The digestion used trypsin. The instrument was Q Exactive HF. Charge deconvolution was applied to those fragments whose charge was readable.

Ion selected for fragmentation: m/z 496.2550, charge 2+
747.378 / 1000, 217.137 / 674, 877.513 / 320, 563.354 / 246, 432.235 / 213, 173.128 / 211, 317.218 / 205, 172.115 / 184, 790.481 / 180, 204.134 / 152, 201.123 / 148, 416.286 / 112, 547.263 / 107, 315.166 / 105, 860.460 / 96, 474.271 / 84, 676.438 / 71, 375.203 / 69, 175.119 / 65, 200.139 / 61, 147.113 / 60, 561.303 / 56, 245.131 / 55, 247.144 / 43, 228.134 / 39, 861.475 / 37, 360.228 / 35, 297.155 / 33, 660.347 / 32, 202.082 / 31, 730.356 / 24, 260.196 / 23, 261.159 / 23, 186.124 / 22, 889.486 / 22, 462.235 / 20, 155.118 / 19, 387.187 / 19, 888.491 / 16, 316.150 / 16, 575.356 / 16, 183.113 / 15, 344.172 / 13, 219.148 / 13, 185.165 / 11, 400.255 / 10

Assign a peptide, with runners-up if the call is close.
MISLDAWR (very strong, 99%)

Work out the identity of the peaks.
747.378 is y6, 217.137 is a2, 432.235 is y3, 173.128 is int. IS-CO, 201.123 is int. IS, 547.263 is y4, 860.460 is y7, 175.119 is y1, 245.131 is b2, 660.347 is y5, 730.356 is y6-NH3, 387.187 is int. SLDA, 316.150 is int. SLD, 183.113 is int. IS-H2O, 344.172 is y2-NH3

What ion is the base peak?
For m/z 747.378, the assignment is y6: the last 6 residues (SLDAWR), charge 1+.

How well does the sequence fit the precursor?
Error in ppm: -0.2 (calculated m/z 496.2551).